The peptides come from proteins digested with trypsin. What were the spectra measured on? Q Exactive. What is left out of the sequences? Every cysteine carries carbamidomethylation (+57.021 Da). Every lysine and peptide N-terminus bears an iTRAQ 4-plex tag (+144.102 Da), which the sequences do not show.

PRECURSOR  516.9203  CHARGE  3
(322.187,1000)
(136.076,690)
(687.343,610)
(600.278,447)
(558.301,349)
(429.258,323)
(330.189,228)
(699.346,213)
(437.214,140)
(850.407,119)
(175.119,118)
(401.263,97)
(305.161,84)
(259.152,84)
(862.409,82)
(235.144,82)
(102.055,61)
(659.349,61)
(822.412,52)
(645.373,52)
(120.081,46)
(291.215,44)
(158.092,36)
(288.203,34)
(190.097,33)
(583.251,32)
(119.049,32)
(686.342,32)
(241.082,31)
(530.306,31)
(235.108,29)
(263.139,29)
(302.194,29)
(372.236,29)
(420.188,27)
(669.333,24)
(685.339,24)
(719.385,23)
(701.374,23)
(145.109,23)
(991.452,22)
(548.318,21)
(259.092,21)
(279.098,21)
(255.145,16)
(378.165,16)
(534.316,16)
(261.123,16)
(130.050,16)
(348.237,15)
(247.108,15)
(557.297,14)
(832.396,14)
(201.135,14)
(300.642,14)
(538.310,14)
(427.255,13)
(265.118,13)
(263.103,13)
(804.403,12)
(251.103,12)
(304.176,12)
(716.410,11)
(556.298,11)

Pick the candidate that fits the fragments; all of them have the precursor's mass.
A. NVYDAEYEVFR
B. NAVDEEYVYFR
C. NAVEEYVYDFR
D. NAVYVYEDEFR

NAVEEYVYDFR, listed as C.

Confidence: firm
Fragment annotation: 175.12 -> y1 | 322.19 -> y2 | 437.21 -> y3 | 600.28 -> y4 | 300.64 -> y4++ | 699.35 -> y5 | 862.41 -> y6 | 991.45 -> y7 | 259.15 -> b1 | 330.19 -> b2 | 429.26 -> b3 | 558.30 -> b4 | 687.34 -> b5 | 850.41 -> b6 | 158.09 -> y1-NH3 | 304.18 -> y2-H2O | 305.16 -> y2-NH3 | 420.19 -> y3-NH3 | 583.25 -> y4-NH3 | 669.33 -> b5-H2O | 832.40 -> b6-H2O | 302.19 -> a2 | 401.26 -> a3 | 530.31 -> a4 | 659.35 -> a5 | 822.41 -> a6 | 235.11 -> DF-CO internal | 235.14 -> YV-CO internal | 241.08 -> EE-H2O internal | 251.10 -> YD-CO internal | 259.09 -> EE internal | 263.10 -> DF internal | 263.14 -> YV internal | 279.10 -> YD internal | 378.17 -> VYD internal | 102.06 -> imm(E) | 120.08 -> imm(F) | 136.08 -> imm(Y) | 145.11 -> cleaved tag